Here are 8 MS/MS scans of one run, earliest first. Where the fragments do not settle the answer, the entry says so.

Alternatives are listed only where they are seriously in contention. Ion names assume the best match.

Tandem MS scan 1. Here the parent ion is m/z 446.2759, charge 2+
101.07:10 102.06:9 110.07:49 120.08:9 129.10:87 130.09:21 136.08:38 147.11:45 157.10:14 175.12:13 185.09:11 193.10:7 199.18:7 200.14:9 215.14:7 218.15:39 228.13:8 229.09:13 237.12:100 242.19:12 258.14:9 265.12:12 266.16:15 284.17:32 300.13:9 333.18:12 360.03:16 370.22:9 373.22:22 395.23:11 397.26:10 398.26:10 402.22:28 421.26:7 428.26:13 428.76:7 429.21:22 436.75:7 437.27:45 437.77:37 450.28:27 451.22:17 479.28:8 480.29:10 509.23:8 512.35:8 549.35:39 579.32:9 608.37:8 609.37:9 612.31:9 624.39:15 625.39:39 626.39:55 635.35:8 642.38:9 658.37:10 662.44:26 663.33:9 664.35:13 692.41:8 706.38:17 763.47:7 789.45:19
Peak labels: none
Sequence: no reliable match
Precursor neutral mass: 890.537 Da

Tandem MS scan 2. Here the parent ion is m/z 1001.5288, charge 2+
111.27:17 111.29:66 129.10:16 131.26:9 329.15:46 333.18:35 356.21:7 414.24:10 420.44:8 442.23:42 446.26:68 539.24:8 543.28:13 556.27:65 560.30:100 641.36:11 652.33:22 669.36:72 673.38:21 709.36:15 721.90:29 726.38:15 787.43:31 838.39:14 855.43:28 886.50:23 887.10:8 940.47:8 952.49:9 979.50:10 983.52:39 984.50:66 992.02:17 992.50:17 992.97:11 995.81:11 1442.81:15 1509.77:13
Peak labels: none
Sequence: no reliable match
Precursor neutral mass: 2001.043 Da

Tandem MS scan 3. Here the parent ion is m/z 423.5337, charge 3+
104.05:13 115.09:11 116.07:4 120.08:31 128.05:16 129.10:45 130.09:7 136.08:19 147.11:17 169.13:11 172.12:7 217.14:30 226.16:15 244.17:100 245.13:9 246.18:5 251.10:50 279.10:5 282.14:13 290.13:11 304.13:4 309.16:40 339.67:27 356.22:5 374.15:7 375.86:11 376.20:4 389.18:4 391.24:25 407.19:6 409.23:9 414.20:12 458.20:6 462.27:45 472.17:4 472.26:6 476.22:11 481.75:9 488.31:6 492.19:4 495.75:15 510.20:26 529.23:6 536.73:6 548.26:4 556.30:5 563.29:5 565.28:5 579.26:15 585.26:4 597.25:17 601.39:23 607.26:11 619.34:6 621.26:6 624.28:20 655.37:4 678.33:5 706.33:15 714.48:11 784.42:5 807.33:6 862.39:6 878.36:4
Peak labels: none
Sequence: unassigned
Precursor neutral mass: 1267.579 Da

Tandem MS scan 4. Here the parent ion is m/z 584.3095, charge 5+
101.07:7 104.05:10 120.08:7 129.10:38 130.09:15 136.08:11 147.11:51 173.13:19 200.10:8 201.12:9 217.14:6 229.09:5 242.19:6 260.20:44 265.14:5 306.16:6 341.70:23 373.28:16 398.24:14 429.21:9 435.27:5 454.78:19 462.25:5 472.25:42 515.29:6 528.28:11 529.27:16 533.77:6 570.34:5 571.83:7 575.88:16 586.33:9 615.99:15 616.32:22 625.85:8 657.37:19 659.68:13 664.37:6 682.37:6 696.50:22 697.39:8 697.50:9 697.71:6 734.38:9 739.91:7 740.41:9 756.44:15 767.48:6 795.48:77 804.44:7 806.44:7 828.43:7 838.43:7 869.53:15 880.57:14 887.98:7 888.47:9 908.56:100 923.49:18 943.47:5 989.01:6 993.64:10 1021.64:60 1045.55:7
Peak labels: none
Sequence: none found
Precursor neutral mass: 2916.511 Da

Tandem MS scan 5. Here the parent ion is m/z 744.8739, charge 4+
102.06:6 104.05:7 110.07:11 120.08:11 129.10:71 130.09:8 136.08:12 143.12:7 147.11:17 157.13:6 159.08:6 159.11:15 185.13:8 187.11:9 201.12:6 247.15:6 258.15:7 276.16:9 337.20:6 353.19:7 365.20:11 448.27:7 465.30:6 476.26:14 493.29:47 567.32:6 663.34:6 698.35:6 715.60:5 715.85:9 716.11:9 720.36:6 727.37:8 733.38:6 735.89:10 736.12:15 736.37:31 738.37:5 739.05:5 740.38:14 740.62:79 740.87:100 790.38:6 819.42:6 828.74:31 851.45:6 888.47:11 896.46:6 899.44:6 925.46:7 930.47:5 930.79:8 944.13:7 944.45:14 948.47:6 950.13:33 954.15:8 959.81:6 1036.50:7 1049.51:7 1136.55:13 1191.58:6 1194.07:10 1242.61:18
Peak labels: none
Sequence: unidentified
Precursor neutral mass: 2975.466 Da

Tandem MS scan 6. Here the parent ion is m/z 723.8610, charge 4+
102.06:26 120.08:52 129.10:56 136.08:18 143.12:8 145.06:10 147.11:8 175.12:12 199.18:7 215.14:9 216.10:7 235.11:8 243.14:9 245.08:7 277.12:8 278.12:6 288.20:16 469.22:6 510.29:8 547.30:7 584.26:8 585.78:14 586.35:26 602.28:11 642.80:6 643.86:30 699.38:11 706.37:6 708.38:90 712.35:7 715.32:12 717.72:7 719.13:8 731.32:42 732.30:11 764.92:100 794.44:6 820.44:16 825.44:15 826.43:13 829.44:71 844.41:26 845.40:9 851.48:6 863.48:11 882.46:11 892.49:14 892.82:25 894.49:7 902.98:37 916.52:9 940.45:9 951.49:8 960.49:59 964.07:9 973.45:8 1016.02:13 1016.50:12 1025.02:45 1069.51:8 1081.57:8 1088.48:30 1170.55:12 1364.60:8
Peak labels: {"y(1) +R": 175.12, "y(2) +L": 288.20, "y(9)^2+": 586.35, "y(10)^2+ +D": 643.86, "y(11)^2+ +E": 708.38, "y(12)^2+ +I": 764.92, "y(12)^3+": 510.29, "y(13)^2+ +E": 829.44, "y(14)^2+ +F": 902.98, "y(15)^2+ +D": 960.49, "y(16)^2+ +E": 1025.02, "b(5)": 602.28, "b(6) +E": 731.32, "b(7) +I": 844.41, "b(8) +E": 973.45, "b(9) +D": 1088.48, "y(11)-18^2+": 699.38, "y(13)-18^2+": 820.44, "y(15)-18^2+": 951.49, "y(16)-18^2+": 1016.02, "y(16)-17^2+": 1016.50, "int(ED)": 245.08, "int(FE)": 277.12, "Imm-E": 102.06, "Imm-F": 120.08}
Sequence: NKTEEEIEDFEIEDEEIKRVELR - 98%
Bond coverage: 12 of 22
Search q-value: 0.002
Precursor neutral mass: 2891.415 Da
Order not fixed by the main ion series: N1-E5, E15-E21

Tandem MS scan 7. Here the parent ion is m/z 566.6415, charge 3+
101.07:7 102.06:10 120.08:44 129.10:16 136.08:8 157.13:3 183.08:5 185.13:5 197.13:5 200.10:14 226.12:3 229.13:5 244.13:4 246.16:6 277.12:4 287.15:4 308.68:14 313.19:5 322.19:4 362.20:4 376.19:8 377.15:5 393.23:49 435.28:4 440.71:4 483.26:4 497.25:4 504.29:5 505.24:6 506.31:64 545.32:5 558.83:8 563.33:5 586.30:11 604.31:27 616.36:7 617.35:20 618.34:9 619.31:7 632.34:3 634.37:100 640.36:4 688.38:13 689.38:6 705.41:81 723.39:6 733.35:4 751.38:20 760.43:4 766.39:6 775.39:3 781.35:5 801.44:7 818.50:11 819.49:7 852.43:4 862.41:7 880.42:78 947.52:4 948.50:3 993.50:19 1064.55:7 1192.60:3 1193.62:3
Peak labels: none
Sequence: unidentified
Precursor neutral mass: 1696.903 Da

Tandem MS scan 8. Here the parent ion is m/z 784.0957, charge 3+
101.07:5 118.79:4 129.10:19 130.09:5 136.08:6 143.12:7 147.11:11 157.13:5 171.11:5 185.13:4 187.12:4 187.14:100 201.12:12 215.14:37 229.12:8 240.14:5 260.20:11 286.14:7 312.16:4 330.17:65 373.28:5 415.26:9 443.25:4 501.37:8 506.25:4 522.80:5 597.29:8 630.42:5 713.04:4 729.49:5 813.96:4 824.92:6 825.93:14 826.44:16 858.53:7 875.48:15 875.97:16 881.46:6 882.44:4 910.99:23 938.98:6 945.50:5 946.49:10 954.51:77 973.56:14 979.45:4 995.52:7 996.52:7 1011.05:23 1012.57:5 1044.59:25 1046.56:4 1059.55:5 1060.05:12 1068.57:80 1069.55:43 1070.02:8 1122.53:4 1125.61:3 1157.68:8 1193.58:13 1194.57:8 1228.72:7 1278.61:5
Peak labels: none
Sequence: unassigned
Precursor neutral mass: 2349.265 Da

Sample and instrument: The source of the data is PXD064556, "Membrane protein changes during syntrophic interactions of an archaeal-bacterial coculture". The study's record names Nitratidesulfovibrio vulgaris str. Hildenborough and Methanococcus maripaludis S2. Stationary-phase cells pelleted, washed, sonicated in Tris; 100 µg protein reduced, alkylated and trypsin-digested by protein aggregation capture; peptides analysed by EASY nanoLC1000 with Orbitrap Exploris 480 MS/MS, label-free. Sample details: treatment: monoculture; material: whole cells; medium: CCMA medium, anaerobic, 37 °C; time: stationary phase. The proteins underwent trypsin digestion. Recorded with HCD fragmentation (instrument: Orbitrap Exploris 480).